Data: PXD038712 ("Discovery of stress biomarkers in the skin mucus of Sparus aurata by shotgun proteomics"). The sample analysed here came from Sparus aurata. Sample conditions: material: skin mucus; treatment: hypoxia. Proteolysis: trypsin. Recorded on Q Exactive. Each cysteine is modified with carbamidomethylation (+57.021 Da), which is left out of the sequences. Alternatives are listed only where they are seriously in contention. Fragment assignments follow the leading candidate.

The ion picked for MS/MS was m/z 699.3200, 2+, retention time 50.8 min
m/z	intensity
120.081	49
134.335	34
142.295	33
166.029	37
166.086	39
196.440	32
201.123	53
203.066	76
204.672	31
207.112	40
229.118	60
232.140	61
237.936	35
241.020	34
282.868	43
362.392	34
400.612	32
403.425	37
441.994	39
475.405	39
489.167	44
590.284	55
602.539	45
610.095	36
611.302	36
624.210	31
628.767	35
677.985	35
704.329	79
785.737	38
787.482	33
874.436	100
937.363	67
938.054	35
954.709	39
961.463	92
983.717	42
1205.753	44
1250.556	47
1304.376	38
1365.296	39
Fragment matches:
y2 +GR	232.140
y6	590.284
y7 +N	704.329
y9 +GI	874.436
y10 +S	961.463
b2 +SD	203.066
immonium F	120.081
Peptide: SDSFSGINSVGDGR
Conf.: good
Modifications: none; Formula: C56H88N18O24; Precursor mass error: +2.5 ppm; Backbone bonds with an ion: 6 of 13; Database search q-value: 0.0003; Organism: Sparus aurata; Precursor neutral mass: 1396.625 Da; Residues whose order the peaks leave open: S1-D2, S3-F4, G6-I7, S9-D12, G13-R14